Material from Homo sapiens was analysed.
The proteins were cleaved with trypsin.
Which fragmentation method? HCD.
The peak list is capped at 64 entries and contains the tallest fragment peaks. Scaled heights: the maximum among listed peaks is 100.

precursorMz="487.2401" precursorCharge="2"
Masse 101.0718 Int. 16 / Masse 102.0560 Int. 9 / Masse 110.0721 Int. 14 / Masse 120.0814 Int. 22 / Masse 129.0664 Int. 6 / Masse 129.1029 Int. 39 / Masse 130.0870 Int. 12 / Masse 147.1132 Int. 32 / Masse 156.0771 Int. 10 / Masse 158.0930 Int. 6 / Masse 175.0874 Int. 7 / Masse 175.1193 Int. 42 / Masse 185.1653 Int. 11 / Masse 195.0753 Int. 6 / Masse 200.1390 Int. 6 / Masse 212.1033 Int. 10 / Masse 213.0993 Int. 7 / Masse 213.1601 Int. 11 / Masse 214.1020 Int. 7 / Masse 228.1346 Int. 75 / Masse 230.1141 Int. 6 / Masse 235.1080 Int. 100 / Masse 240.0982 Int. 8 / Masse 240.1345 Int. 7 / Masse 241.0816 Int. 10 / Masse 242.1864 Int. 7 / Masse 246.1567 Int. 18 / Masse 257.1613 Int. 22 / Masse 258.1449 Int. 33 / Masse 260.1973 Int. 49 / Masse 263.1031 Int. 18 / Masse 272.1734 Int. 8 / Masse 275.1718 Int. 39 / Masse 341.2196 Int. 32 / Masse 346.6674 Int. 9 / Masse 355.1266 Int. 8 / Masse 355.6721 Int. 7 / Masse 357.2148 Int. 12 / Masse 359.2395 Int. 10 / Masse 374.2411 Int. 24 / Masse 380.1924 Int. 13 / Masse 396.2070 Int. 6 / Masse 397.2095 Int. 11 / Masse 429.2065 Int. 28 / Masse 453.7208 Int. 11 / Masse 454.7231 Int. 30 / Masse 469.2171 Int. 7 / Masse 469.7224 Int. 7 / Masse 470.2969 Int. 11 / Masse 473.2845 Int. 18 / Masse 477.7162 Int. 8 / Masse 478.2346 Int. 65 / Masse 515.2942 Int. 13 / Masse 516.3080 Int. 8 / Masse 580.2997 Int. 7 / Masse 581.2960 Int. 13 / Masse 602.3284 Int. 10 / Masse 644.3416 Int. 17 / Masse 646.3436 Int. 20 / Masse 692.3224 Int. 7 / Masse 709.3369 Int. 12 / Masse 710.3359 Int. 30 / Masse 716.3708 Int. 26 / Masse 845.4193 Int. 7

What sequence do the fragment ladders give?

For the precursor at m/z 487.2401 in charge state 2+, the neutral mass is 972.466 Da.

y ions read from the C-terminal end; the starting point is water plus a proton (19.018):
y1 175.1193: +156.1015 = R
y2 246.1567: +71.0374 = A
y3 359.2395: +113.0828 = L/I
y4 473.2845: +114.0450 = N
y5 602.3284: +129.0439 = E
y6 716.3708: +114.0424 = N
y7 845.4193: +129.0485 = E
Mass difference, last y ion to MH+: 128.05 = Q

The peptide assignment is QENENLAR, for which the calculated mass is 972.462 Da. Telling L from I takes more than these masses.

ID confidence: 99%
Marked peaks: y1 (175.1193), y2 (246.1567), y3 (359.2395), y4 (473.2845), y5 (602.3284), y6 (716.3708), y7 (845.4193), y1-NH3 (158.0930), b2-H2O (240.0982), b2-NH3 (241.0816), b3-NH3 (355.1266), a1 (101.0718), a2 (230.1141), precursor-H2O^2 (478.2346), immonium E (102.0560)